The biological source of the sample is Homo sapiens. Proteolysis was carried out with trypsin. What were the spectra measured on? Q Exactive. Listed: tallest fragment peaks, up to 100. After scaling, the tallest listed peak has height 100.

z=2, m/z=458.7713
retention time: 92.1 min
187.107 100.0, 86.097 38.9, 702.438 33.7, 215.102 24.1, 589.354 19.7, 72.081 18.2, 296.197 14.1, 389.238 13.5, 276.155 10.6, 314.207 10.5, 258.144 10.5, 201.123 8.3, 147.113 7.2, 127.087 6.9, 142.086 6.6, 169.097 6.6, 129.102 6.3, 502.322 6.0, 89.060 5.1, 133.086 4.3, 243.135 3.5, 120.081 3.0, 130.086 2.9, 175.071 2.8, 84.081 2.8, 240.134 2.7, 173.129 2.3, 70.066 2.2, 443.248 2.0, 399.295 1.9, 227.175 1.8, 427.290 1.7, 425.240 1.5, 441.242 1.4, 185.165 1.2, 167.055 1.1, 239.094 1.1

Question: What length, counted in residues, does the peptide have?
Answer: A total of 8 residues.

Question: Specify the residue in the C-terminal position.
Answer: K (lysine).

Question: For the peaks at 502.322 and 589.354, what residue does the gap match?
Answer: The match is serine (S): gap 87.032, residue mass 87.032.

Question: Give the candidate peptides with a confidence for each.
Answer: DVLSLLEK (99%)

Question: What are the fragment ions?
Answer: 72.08 is immonium V | 84.08 is immonium K-NH3 | 86.10 is immonium L/I | 129.10 is y1-H2O+ | 130.09 is y1-NH3+ | 147.11 is y1+ | 173.13 is internal LS-CO | 187.11 is a2+ | 201.12 is internal LS | 215.10 is b2+ | 227.18 is internal LL | 243.14 is internal LE | 258.14 is y2-H2O+ | 276.16 is y2+ | 296.20 is internal LSL-H2O | 314.21 is internal LSL | 389.24 is y3+ | 427.29 is internal LSLL | 443.25 is internal SLLE | 502.32 is y4+ | 589.35 is y5+ | 702.44 is y6+

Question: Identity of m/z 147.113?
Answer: The ion y1+ gives the peak at m/z 147.113; it corresponds to the last residue (K), charge 1+.

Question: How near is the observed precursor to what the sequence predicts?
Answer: The calculated m/z equals 458.7711; accordingly, the error equals +0.4 ppm.

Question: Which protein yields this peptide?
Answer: 14-3-3 protein zeta/delta (YWHAZ, P63104), residues 96 to 103.